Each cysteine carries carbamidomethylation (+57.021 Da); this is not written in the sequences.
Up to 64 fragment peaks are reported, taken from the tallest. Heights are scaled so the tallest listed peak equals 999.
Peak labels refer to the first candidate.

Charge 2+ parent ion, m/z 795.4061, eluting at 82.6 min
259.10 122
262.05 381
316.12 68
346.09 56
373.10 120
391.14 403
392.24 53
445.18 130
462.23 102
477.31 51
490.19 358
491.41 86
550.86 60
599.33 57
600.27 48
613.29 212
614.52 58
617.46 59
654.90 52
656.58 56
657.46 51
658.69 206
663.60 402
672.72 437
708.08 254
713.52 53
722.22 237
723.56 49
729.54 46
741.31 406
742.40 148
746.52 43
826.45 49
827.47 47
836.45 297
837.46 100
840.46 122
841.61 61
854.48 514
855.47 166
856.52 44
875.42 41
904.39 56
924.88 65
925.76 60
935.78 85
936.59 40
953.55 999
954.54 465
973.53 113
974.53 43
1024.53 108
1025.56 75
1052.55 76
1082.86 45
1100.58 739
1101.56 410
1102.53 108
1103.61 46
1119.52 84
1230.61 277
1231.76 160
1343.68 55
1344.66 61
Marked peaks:
617.46,y5
746.52,y6 +E
875.42,y7 +E
1100.58,y9 +PK
550.86,y9^2
391.14,b3 +[Acetyl]-SFN
490.19,b4 +V
973.53,b8
1102.53,b9 +E
1230.61,b10 +K
1343.68,b11 +I
599.33,y5-18
259.10,b2-18
373.10,b3-18
826.45,b7-18
462.23,a4
392.24,b3+i
974.53,b8+i
1101.56,y9+i
1103.61,b9+i
1231.76,b10+i
Sequences that fit:
1. [Acetyl]-SFNVPKEEEKIVE: 0.99
PTMs: acetylation on the N-terminus
Calculated monoisotopic mass: 1588.7985 Da
Precursor error: -0.5 ppm
Explained intensity: 33%
Bond coverage: 8 of 12
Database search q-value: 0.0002
Measured neutral mass: 1588.798 Da
Residues whose order the peaks leave open: S1-N3, P5-K6, V12-E13

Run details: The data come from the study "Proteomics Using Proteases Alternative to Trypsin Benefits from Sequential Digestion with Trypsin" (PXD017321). Sample from Schizosaccharomyces pombe OY26. Sample conditions: strain: oy26; material: whole cell lysate; extract: in-gel digest with GluC. Digestion of the proteins employed Glu-C. Instrument = LTQ Orbitrap Elite; fragmentation = CID. Fragments were measured at unit resolution, so match them within 0.5 m/z.